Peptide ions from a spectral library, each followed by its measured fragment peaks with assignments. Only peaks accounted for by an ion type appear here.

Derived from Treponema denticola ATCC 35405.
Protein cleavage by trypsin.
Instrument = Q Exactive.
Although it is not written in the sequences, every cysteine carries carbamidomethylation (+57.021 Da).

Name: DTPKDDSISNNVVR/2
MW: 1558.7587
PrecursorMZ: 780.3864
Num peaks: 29
175.119 28 y1
189.087 13 a2
217.081 6 b2
226.155 56 PK internal
244.129 4 KD internal
257.160 4 y2-17
274.188 8 y2
341.182 14 PKD internal
415.197 4 SNNV internal
456.210 12 PKDD internal
487.301 5 y4
543.238 4 PKDDS internal
601.342 8 y5
615.313 5 y11-17(2+)
623.823 26 y11(2+)
656.325 6 PKDDSI internal
663.346 6 y12-18(2+)
672.350 41 y12(2+)
688.373 43 y6
722.877 4 y13(2+)
771.383 9 prec-18(2+)
771.872 5 prec-17(2+)
801.457 20 y7
888.489 50 y8
1003.516 42 y9
1100.535 7 y10-18
1118.543 100 y10
1246.638 27 y11
1343.687 14 y12
How sure: 99%

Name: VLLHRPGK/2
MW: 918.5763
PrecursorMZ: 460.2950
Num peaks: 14
129.102 64 y1-18
130.086 20 y1-17
147.113 36 y1
185.165 100 a2
213.160 39 b2
294.167 29 HR internal
297.677 46 y5(2+)
301.187 24 y3
354.219 28 y6(2+)
407.252 19 LHR internal
457.288 28 y4
594.346 84 y5
707.431 88 y6
820.510 18 y7
How sure: 99%

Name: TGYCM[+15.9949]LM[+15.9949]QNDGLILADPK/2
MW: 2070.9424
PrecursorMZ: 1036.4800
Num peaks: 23
129.102 21 y1-18
130.086 7 y1-17
133.043 6 Imm-C(cam)
136.076 24 Imm-Y
147.113 16 y1
185.128 2 LA internal
226.155 15 y2-18
227.139 2 y2-17
244.166 100 y2
308.073 9 CM[+15.9949] internal
322.139 6 b3
359.192 6 y3
421.156 5 CM[+15.9949]L internal
430.228 8 y4
482.172 4 b4
543.314 15 y5
565.209 2 b5-64
656.399 6 y6
678.294 6 b6-64
826.504 5 y8
1055.572 4 y10
1183.620 4 y11
1266.664 2 y12-64
How sure: 99%

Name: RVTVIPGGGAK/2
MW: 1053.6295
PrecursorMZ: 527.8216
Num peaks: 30
129.102 86 y1-18
130.086 58 y1-17
147.113 100 y1
155.082 7 PG internal
183.149 66 IP-28 internal
200.140 6 y2-18
201.124 6 y2-17
211.143 32 IP internal
212.103 14 PGG internal
218.150 20 y2
268.165 34 IPG internal
269.125 22 PGGG internal
275.171 13 y3
332.193 12 y4
340.162 15 PGGGA internal
389.214 11 y5
428.298 14 a4
439.266 9 b4-17
456.293 28 b4
486.267 51 y6
519.310 8 prec-17(2+)
541.382 52 a5
552.350 12 b5-17
569.377 68 b5
752.479 8 a8
780.470 7 b8
809.499 20 a9
837.494 34 b9
880.536 51 a10
908.530 12 b10
How sure: 99%

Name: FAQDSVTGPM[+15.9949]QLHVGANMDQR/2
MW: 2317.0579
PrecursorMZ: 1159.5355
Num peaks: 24
120.081 15 Imm-F
175.119 14 y1
191.117 7 a2
219.112 9 b2
244.093 13 QD internal
286.150 9 y2-17
303.177 100 y2
315.130 8 AQD internal
347.171 7 b3
462.197 8 b4
531.219 6 b5-18
549.234 10 b5
663.288 5 y5
791.345 35 y7
890.413 19 y8
1027.472 27 y9
1127.542 9 prec-64(2+)
1140.565 8 y10
1448.704 24 y13-64
1505.726 37 y14-64
1569.722 7 y14
1606.774 32 y15-64
1670.778 6 y15
1705.829 6 b17-64
How sure: 99%

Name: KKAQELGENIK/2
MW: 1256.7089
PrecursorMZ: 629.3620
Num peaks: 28
129.102 100 y1-18
130.086 30 y1-17
147.113 36 y1
187.071 8 GE internal
200.103 8 AQ internal
200.140 10 KA internal
228.134 7 NI internal
240.170 5 b2-17
257.198 9 b2
260.197 11 y2
301.114 13 GEN internal
329.146 12 AQE internal
357.215 5 y3-17
374.240 11 y3
414.197 8 LGEN internal
499.767 6 b9(2+)
560.304 16 y5
565.316 8 y10(2+)
673.388 12 y6
698.425 5 b6
802.428 10 y7
884.493 7 b8
913.462 7 y8-17
930.491 6 y8
998.528 18 b9
1001.524 32 y9
1111.619 5 b10
1129.621 8 y10
How sure: 99%